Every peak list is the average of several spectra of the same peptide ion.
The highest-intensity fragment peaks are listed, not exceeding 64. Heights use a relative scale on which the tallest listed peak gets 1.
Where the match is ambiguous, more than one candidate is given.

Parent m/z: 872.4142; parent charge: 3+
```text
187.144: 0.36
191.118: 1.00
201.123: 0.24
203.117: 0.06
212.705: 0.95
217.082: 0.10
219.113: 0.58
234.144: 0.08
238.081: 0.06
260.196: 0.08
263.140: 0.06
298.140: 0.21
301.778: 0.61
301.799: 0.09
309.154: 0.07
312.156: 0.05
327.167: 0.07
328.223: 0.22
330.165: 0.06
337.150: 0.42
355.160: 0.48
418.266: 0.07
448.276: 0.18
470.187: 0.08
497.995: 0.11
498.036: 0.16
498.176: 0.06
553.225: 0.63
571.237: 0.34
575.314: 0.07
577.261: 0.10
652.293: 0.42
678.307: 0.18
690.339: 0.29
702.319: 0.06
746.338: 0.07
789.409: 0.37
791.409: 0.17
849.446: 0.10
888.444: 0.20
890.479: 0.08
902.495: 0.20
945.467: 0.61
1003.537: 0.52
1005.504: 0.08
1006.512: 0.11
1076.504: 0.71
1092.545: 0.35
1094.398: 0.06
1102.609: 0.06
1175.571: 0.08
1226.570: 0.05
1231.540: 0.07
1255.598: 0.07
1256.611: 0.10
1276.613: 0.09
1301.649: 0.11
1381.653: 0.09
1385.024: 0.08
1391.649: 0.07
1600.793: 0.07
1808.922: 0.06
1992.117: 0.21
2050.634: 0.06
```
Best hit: TLLM[Oxidation]GDDPSSVDLYSDVDDITISK
Conf.: high, 90%
Modifications: oxidation on M4
Molecular formula: C111H179N25O45S
Calculated monoisotopic mass: 2614.2208 Da
Bonds covered: 8 of 23
Fragment annotation:
```text
187.144: 0.36 a2
191.118: 1.00 unknown
201.123: 0.24 unknown
203.117: 0.06 unknown
212.705: 0.95 unknown
217.082: 0.10 unknown
219.113: 0.58 unknown
234.144: 0.08 y2
238.081: 0.06 unknown
260.196: 0.08 unknown
263.140: 0.06 unknown
298.140: 0.21 unknown
301.778: 0.61 unknown
301.799: 0.09 unknown
309.154: 0.07 unknown
312.156: 0.05 unknown
327.167: 0.07 unknown
328.223: 0.22 b3
330.165: 0.06 unknown
337.150: 0.42 unknown
355.160: 0.48 unknown
418.266: 0.07 unknown
448.276: 0.18 y4
470.187: 0.08 unknown
497.995: 0.11 unknown
498.036: 0.16 unknown
498.176: 0.06 unknown
553.225: 0.63 unknown
571.237: 0.34 unknown
575.314: 0.07 unknown
577.261: 0.10 unknown
652.293: 0.42 unknown
678.307: 0.18 unknown
690.339: 0.29 unknown
702.319: 0.06 unknown
746.338: 0.07 unknown
789.409: 0.37 unknown
791.409: 0.17 y7
849.446: 0.10 unknown
888.444: 0.20 unknown
890.479: 0.08 y8
902.495: 0.20 unknown
945.467: 0.61 unknown
1003.537: 0.52 unknown
1005.504: 0.08 y9
1006.512: 0.11 unknown
1076.504: 0.71 unknown
1092.545: 0.35 y10
1094.398: 0.06 unknown
1102.609: 0.06 unknown
1175.571: 0.08 unknown
1226.570: 0.05 unknown
1231.540: 0.07 unknown
1255.598: 0.07 y11
1256.611: 0.10 y11 isotope
1276.613: 0.09 unknown
1301.649: 0.11 unknown
1381.653: 0.09 unknown
1385.024: 0.08 unknown
1391.649: 0.07 unknown
1600.793: 0.07 unknown
1808.922: 0.06 unknown
1992.117: 0.21 unknown
2050.634: 0.06 unknown
```

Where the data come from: The sample is from Escherichia coli. MS/MS fragmentation: HCD.